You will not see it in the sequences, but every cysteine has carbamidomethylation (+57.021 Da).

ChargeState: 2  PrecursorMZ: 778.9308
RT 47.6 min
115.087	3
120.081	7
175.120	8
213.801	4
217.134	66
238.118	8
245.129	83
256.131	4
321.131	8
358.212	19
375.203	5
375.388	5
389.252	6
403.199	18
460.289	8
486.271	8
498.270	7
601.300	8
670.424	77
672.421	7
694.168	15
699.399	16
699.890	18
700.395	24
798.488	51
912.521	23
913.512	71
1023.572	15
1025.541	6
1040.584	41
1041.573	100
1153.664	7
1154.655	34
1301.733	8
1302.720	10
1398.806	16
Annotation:
175.120 → y1 +R
389.252 → y3 +TL
460.289 → y4 +A
670.424 → y6 +PI
798.488 → y7 +Q
913.512 → y8 +N(+0.98)
1041.573 → y9 +Q
1154.655 → y10 +I
1301.733 → y11 +F
699.890 → y12++ +P
256.131 → b3 +GTP
403.199 → b4 +F
238.118 → b3-H2O
498.270 → b5-H2O
375.203 → a4
217.134 → PF-CO internal
245.129 → PF internal
358.212 → PFI internal
486.271 → PFIQ internal
601.300 → PFIQN(+0.98) internal
120.081 → immonium F
700.395 → y12++ isotope
Rank 1: GTPFIQN(+0.98)QPIATLR
Conf.: 0.90
Close rivals: GTPFIQ(+0.98)NQPIATLR, probability 0.10
Same sequence; the site is what is uncertain.
Mods: deamidation on N7
Share of listed intensity explained: 78%
Cleavages seen: 10 of 13
From protein: Uncharacterized protein C17orf78 homolog (Gm11437, Q5QR91)
Position in protein: 59-72
Precursor neutral mass: 1555.847 Da

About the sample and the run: The sample analysed here came from Mus musculus. The study aims to find the cleavage site that produces Famsin, the N-terminal cleavage product of the single-transmembrane protein Gm11437. The N-terminal product was purified from the culture medium of Sf9 insect cells infected with Gm11437-FLAG-His. The protein gel band was digested with different protease combinations and analysed by LC-MS/MS to map its sequence. Sf9 culture medium purified by SP Sepharose and Superdex 200 chromatography, SDS-PAGE with Coomassie stain, in-gel digestion (trypsin, Asp-N+trypsin or trypsin+chymotrypsin), LC-MS/MS on Q Exactive. The sample: strain: Sf9 cells; material: purified protein from culture medium (gel band); genotype: expression of mouse Gm11437-FLAG-His; extract: in-gel digestion. Proteolysis was carried out with trypsin. Tandem mass spectra were obtained on Q Exactive.